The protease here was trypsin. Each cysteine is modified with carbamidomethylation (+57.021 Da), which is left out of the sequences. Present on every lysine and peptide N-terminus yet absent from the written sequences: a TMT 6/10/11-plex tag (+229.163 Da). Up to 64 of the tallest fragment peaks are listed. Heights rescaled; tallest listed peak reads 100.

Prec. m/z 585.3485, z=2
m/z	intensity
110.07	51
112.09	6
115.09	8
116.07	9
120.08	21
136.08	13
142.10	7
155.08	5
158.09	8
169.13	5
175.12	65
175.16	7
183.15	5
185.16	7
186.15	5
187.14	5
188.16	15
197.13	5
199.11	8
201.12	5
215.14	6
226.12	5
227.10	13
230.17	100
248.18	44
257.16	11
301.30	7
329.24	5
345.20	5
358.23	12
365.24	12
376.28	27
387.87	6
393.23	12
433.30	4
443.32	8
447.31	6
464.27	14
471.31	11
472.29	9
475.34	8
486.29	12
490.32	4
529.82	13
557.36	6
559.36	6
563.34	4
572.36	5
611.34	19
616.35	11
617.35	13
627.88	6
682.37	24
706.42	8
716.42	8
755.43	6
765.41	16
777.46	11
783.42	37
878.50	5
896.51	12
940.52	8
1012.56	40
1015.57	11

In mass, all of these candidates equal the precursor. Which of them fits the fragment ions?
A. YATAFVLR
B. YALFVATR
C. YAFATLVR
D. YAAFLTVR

Candidate C.

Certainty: 99%
Fragment ions: imm. R-NH3 (112.09), imm. F (120.08), imm. Y (136.08), y1-NH3 (158.09), y1 (175.12), cleaved tag (230.17), y2-NH3 (257.16), a1 (365.24), b1 (393.23), b2 (464.27), y5 (559.36), b3 (611.34), b4 (682.37), y6 (706.42), a5 (755.43), b5-H2O (765.41), y7 (777.46), b5 (783.42), b6-H2O (878.50), b6 (896.51)